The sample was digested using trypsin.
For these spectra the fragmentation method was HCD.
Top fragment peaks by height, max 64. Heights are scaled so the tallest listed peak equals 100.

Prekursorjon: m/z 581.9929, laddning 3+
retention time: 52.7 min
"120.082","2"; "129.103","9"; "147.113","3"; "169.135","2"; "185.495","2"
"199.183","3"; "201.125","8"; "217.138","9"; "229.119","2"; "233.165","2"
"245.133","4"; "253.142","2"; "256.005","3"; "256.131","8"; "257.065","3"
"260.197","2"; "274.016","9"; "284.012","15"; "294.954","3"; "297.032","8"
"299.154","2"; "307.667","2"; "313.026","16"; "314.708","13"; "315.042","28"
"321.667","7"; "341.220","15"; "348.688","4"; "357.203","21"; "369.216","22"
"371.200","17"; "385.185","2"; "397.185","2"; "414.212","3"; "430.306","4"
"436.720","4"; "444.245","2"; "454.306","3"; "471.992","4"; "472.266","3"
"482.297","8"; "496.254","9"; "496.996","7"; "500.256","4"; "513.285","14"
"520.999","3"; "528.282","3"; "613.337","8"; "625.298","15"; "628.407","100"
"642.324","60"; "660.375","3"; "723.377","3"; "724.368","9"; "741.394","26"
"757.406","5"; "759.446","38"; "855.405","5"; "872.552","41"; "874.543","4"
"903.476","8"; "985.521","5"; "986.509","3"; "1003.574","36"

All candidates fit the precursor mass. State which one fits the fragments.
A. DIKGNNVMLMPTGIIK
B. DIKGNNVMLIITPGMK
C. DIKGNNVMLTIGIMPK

DIKGNNVMLMPTGIIK, option A. Number of matched b and y ions: 15 for A, 11 for B and 11 for C.

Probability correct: 99%
Ion assignments: y1 +K = 147.113, y2 +I = 260.197, y4 +GI = 430.306, y6 +PT = 628.407, y6++ = 314.708, y7 +M = 759.446, y9 +ML = 1003.574, b2 +DI = 229.119, b5 +KGN = 528.282, b6 +N = 642.324, b6++ = 321.667, b7 +V = 741.394, b7++ = 371.200, b8++ +M = 436.720, b9 +L = 985.521, y1-H2O = 129.103, b5-NH3++ = 256.131, b6-NH3 = 625.298, b7-H2O = 723.377, b7-NH3 = 724.368, b8-NH3 = 855.405, a2 = 201.125, internal ML-CO = 217.138, internal ML = 245.133, internal PTGI = 369.216, internal GNNV = 385.185, internal KGNN = 414.212, internal PTGII = 482.297